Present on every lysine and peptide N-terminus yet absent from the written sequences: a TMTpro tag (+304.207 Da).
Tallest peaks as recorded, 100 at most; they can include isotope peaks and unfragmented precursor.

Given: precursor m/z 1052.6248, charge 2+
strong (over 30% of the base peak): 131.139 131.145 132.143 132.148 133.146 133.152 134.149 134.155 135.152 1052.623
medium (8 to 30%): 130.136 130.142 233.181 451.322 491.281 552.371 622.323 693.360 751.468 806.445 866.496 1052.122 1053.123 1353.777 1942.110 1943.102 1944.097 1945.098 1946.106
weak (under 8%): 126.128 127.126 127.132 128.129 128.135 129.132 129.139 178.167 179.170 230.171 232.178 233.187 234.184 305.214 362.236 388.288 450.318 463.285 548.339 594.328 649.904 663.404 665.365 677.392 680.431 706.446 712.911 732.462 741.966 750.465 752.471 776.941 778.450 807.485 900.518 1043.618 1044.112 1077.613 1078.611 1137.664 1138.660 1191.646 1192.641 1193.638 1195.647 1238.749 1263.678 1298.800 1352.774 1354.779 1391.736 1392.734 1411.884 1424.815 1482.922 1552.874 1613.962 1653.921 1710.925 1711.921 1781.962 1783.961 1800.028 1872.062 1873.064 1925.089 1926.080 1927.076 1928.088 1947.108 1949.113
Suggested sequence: GEMAIKDAQTK
Est. probability: 99%
Alternative assignments: none found
Formula: C73[13C]21H161N17[15N]6O27S; Calculated mass: 2103.2180 Da; Mass error: +8.1 ppm; Explained intensity: 86%; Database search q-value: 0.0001; Source protein: Keratin, type II cytoskeletal 8 (Krt8, P11679); Species: Mus musculus; Precursor neutral mass: 2103.235 Da
Peak identities:
tag reporter 126.13
tag reporter 127.13
tag reporter 127.13
tag reporter 128.13
tag reporter 128.14
tag reporter 129.13
tag reporter 129.14
tag reporter 130.14
tag reporter 130.14
tag reporter 131.14
tag reporter 131.15
tag reporter 132.14
tag reporter 132.15
tag reporter 133.15
tag reporter 133.15
tag reporter 134.15
tag reporter 134.16
tag reporter 135.15
cleaved tag 305.21
b1 362.24
y1 451.32
a2 463.29
b2 491.28
internal KD 548.34
y2 552.37
a3 594.33
b3 622.32
y6++ 649.90
y3-NH3 663.40
a4 665.37
b7++ 677.39
y3 680.43
b4 693.36
y7++ 706.45
b8++ 712.91
internal AIKD 732.46
y8++ 741.97
y4 751.47
y4 M+1 752.47
b9++ 776.94
a5 778.45
b5 806.45
y9++ 807.49
y5 866.50
p-H2O++ 1043.62
p-H2O++ M+1 1044.11
p++ 1052.62
p++ M+1 1053.12
b6 1238.75
y6 1298.80
b7 1353.78
b7 M+1 1354.78
y7 1411.88
b8 1424.82
y8 1482.92
b9 1552.87
y9 1613.96
b10 1653.92

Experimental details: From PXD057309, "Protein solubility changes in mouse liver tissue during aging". Material from Mus musculus was analysed. The study examines how protein solubility changes in mouse liver with age, profiling soluble and insoluble (insolubilome) protein fractions. Liver tissue fractions from mice of different ages were TMT 18-plex labelled, pooled and fractionated, so each run holds all conditions. Experimental condition: run type: fraction series; material: liver; fraction: 48. Proteolysis: trypsin. Fragmentation was carried out by HCD, with Orbitrap Exploris 480 as the instrument.